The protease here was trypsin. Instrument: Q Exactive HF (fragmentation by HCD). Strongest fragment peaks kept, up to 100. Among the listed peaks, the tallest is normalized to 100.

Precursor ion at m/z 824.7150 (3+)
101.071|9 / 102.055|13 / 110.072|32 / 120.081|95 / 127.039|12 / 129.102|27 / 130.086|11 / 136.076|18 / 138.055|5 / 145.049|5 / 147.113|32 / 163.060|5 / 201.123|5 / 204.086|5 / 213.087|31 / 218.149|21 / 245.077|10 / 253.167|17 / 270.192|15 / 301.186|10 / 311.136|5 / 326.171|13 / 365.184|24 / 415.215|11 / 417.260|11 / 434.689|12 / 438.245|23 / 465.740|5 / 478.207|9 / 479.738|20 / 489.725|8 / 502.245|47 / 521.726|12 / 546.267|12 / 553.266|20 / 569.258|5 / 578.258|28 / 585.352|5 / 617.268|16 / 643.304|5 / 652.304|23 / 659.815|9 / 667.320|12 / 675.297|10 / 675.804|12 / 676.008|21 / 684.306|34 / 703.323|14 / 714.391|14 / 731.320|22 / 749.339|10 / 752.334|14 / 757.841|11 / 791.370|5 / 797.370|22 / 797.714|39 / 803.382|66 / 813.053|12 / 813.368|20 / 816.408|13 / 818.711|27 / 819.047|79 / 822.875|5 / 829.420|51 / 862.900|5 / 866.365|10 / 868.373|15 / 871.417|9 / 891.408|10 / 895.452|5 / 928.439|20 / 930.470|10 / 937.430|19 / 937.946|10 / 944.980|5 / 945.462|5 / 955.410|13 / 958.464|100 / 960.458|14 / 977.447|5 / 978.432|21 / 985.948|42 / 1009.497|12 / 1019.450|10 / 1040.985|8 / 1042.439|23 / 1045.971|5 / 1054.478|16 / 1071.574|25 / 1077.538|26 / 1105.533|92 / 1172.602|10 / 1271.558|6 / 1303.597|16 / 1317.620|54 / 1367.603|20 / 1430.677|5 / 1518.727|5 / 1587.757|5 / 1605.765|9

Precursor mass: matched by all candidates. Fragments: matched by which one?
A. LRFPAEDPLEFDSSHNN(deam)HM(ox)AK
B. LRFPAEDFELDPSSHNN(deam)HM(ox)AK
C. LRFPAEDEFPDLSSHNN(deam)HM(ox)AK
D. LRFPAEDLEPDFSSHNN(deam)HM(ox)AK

Choice C, LRFPAEDEFPDLSSHNN(deam)HM(ox)AK.

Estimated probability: 98%
Fragment annotation: b8 = 958.464 | imm. F = 120.081 | b9 = 1105.533 | prec-NH3^3+ = 819.047 | prec-CH4SO^3+ = 803.382 | b11 = 1317.620 | b7 = 829.420 | y4 = 502.245 | b17^2+ = 985.948 | y12^2+ = 684.306 | y1 = 147.113 | imm. H = 110.072 | internal PD = 213.087 | y10^2+ = 578.258 | y1-H2O = 129.102 | prec-H2O^3+ = 818.711 | a9 = 1077.538 | y3 = 365.184 | y4-CH4SO = 438.245 | y9 = 1042.439 | y12-CH4SO^2+ = 652.304 | y6 = 731.320 | y2 = 218.149 | y12 = 1367.603 | b8^2+ = 479.738 | b9^2+ = 553.266 | b16^2+ = 928.439 | y14-H2O^2+ = 813.368 | b2-NH3 = 253.167 | y5 = 617.268 | b18^2+ = 1054.478 | y12-CH4SO = 1303.597 | y7 = 868.373 | b2 = 270.192 | b6 = 714.391 | internal PDL = 326.171 | y8 = 955.410 | imm. E = 102.055 | y12-NH3^2+ = 675.804 | y6-CH4SO = 667.320 | y9^2+ = 521.726 | y10-CH4SO^2+ = 546.267 | y7^2+ = 434.689 | y1-NH3 = 130.086 | y13^2+ = 757.841 | b7^2+ = 415.215 | b3 = 417.260 | a8 = 930.470 | y12-H2O^2+ = 675.297 | y3-CH4SO = 301.186 | internal ED = 245.077 | y13-NH3^2+ = 749.339 | y18-H2O^2+ = 1019.450 | y8-CH4SO = 891.408 | y8^2+ = 478.207 | b15^2+ = 871.417 | y9-CH4SO^2+ = 489.725 | y2-NH3 = 201.123 | b12 = 1430.677 | b14-NH3 = 1587.757 | b17-NH3^2+ = 977.447 | b5 = 585.352 | b15-NH3^2+ = 862.900 | b18-NH3^2+ = 1045.971 | y10-H2O^2+ = 569.258